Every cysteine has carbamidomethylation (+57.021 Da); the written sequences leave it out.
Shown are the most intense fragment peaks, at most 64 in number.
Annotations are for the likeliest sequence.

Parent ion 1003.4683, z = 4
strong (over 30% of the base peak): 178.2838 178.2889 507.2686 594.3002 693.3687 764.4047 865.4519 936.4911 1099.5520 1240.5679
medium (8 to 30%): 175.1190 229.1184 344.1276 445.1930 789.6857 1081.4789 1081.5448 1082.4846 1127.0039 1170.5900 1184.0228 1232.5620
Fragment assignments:
- y1, 175.1190
- b2, 229.1184
- b4, 445.1930
- y4, 507.2686
- y5, 594.3002
- y6, 693.3687
- y7, 764.4047
- y8, 865.4519
- y9, 936.4911
- y10-H2O, 1081.5448
- y10, 1099.5520
- b19++, 1127.0039
- y11, 1170.5900
- b20++, 1184.0228
- b21++, 1240.5679
Best hit: LDDTSSEFNTQRVECLELDNLMETAYATAVSANFR
Confidence: 90%
Mods: only the fixed ones; Theoretical neutral mass: 4009.8310 Da; Precursor mass error: +3.3 ppm; Explained intensity: 70%; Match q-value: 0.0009; Organism: Escherichia coli

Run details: The sample under study is from Escherichia coli. The study develops and validates false-discovery-rate estimation for protein-protein interactions identified by crosslinking mass spectrometry in E. coli. In this dataset, complexes affinity-purified from E. coli K12 strains with endogenously SPA-tagged RpoB, NusG or YacL were crosslinked with the photoactivatable crosslinker sulfo-SDA. Crosslinked peptides were separated by size exclusion and acquired per fraction in duplicate injections to map the binding site of YacL on RNA polymerase. Conditions of this sample: run type: fraction series; strain: K12; material: affinity pull-down eluate from cell lysate; genotype: SPA-tagged yacL; treatment: anti-FLAG pull-down, bait YacL; extract: sulfo-SDA crosslinked tryptic peptides, peptide size exclusion fraction; fraction: SEC fraction 05. The digestion used trypsin. Note that the instrument was Orbitrap Fusion Lumos.